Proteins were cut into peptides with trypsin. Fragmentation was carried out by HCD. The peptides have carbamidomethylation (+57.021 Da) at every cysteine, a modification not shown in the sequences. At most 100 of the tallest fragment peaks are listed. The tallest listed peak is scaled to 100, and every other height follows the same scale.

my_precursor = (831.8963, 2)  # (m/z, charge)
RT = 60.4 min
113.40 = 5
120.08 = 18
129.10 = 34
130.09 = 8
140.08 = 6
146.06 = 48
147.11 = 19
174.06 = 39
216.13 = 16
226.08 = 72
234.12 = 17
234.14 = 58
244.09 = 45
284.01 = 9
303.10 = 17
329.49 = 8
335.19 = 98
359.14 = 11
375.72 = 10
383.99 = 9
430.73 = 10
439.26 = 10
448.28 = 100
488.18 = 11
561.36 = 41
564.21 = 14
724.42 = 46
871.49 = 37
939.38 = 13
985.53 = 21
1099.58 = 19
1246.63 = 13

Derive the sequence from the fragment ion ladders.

The precursor sits at m/z 831.8963 with charge 2+, so the neutral mass is 1661.778 Da.

The y series goes from the C-terminus, and its starting value is water plus a proton (19.018):
y1 147.11: +128.09 = K
y2 234.14: +87.03 = S
y3 335.19: +101.05 = T
y4 448.28: +113.09 = L/I
y5 561.36: +113.08 = L/I
y6 724.42: +163.06 = Y
y7 871.49: +147.07 = F
y8 985.53: +114.04 = N
y9 1099.58: +114.05 = N
y10 1246.63: +147.05 = F
From the final y ion to the full peptide (MH+): 416.16 = a gap that this step does not resolve

b series (read from the N-terminus; start 1.007, a proton):
b1 174.06: +173.05 = M with the terminal +42.01
b2 303.10: +129.04 = E
b4 564.21: +261.11 = possibly F + N
b? 939.38: +375.17 = a gap that this step does not resolve

From b 303.10, y 1246.63 and the neutral mass: 114.06 = N

This spectrum was matched to (ac)-MENFNNFYILTSK, which has a computed mass of 1661.776 Da. Caveat: nothing in these steps tells L from I.

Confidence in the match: 99%
Peak identities: 120.08 -> imm. F; 129.10 -> y(1)-H2O; 130.09 -> y(1)-NH3; 146.06 -> a(1); 147.11 -> y(1); 174.06 -> b(1); 216.13 -> y(2)-H2O; 226.08 -> EN-H2O internal; 234.14 -> y(2); 244.09 -> EN internal; 303.10 -> b(2); 335.19 -> y(3); 448.28 -> y(4); 561.36 -> y(5); 564.21 -> b(4); 724.42 -> y(6); 871.49 -> y(7); 939.38 -> b(7); 985.53 -> y(8); 1099.58 -> y(9); 1246.63 -> y(10)